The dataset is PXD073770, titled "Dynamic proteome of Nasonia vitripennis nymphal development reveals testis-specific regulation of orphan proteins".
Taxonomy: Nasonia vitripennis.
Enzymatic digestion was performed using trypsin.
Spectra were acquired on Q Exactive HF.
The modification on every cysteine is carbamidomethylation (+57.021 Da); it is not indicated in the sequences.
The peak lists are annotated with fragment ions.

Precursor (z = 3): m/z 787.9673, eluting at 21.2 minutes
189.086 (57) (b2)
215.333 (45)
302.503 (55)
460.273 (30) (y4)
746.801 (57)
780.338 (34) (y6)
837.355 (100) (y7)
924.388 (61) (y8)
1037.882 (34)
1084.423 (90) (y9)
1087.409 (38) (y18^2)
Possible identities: {"TSTECVHSSECCSGCCIEAK": 0.90}
PTMs: only the fixed ones; Calculated mass: 2360.8800 Da; Precursor error: +0.0 ppm; Neutral mass: 2360.880 Da; Stretches of unproven order: T1-S2, T3-C11, I17-K20